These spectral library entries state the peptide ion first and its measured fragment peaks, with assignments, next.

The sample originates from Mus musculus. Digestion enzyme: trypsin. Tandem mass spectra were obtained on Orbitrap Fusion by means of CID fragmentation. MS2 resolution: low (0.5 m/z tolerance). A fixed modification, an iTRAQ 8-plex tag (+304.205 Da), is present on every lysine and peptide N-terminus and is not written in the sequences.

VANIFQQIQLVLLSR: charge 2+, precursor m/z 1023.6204
375.3 158 y3
589.4 127 b3
702.5 184 b4
849.6 132 b5
861.4 138
893.5 137
919.6 237
920.6 201
935.6 154
938.4 115
942.5 140
968.8 121
971.7 112
975.5 117
977.5 133 b6
986.9 163
1004.4 118
1004.9 187
1005.4 392
1005.7 267
1006.5 372
1008.6 999
1015.2 224
1015.7 225
1034.6 137
1041.7 112
1061.5 135
1071.0 122
1156.9 140
1167.6 127
1344.9 320 y11
1345.9 137 y11 M+1
1346.8 133
1354.4 113
1476.3 180
1573.1 216
1643.0 221 y14
1644.1 269 a12
1742.0 144
1743.1 147
Estimated confidence: high, 99%

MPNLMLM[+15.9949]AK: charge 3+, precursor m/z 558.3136
323.3 214
335.2 313 y3 2+
380.7 201 b4 2+
391.8 524 y4 2+
392.3 184
436.3 440 b1
446.3 332 b5 2+
451.4 999 y1
452.3 187 y1 M+1
455.2 297
500.3 192
500.9 190
502.8 653 b6 2+
503.3 281
505.8 203
506.3 301
506.9 313
514.4 195
522.4 739 y2
540.3 466
541.3 696
548.8 540
549.3 691
549.8 573
550.3 292
576.3 870 b7 2+
576.8 389
577.3 225
611.9 457 b8 2+
612.4 322
619.4 257 a3 or y8 2+
669.4 697 y3
670.4 216 y3 M+1
684.9 281
685.4 209
727.9 291
760.5 287 b4
782.5 280 y4
891.5 649 b5
892.5 264 b5 M+1
Estimated confidence: high, 99%

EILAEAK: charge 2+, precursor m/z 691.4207
434.2 502 b1
442.4 406
522.4 715 y2
547.4 332 b2
583.1 410
624.9 279
640.6 623
647.5 360
651.6 265 y3
657.6 686
659.0 633
660.0 274
660.4 418 b3
661.1 300
664.3 584
671.7 281
672.7 333
673.4 749
674.4 333
682.8 837 precursor-H2O 2+
683.1 433
717.2 346
722.5 690 y4
731.6 372 b4
733.4 348
763.8 244
780.9 255
783.4 267
826.1 243
835.5 480 y5
860.6 400 b5
883.0 505
931.5 265 b6
948.6 796 y6
949.6 571 y6 M+1
1077.7 999
1078.7 902
1163.7 737
1164.7 266
1239.8 384
Estimated confidence: high, 99%